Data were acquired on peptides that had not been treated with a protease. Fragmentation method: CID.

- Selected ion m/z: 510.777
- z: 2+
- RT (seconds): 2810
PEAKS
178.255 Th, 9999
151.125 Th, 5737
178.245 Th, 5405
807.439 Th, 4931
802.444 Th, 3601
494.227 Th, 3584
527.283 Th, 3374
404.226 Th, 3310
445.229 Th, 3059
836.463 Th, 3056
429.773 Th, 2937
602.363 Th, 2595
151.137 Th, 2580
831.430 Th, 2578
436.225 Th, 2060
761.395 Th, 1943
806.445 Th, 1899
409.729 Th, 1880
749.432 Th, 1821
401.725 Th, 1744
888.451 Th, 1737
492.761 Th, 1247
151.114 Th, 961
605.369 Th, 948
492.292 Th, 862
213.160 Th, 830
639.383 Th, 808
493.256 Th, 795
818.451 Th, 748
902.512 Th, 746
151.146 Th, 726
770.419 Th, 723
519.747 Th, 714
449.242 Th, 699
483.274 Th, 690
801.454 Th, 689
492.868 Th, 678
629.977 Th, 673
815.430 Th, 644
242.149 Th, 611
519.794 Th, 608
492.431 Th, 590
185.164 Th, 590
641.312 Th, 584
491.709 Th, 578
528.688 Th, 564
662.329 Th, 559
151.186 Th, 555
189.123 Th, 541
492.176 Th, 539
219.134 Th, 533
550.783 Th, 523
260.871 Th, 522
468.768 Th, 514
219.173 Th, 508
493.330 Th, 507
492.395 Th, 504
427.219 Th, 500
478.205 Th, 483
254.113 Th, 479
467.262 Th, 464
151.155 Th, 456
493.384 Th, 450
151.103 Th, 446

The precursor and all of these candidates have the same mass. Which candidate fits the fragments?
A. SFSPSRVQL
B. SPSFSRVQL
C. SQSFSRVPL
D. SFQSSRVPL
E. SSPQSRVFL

Candidate B: SPSFSRVQL. Matched fragment ions of the b and y series: 5 for A, 7 for B, 2 for C, 2 for D and 3 for E.

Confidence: 0.99
Fragment assignments: 242.149 -> y2-H2O; 254.113 -> b3-H2O; 409.729 -> y7-H2O^2+; 436.225 -> b8-H2O^2+; 445.229 -> b8^2+; 467.262 -> y8^2+; 602.363 -> y5; 662.329 -> b6; 749.432 -> y6; 761.395 -> b7; 818.451 -> y7-H2O; 836.463 -> y7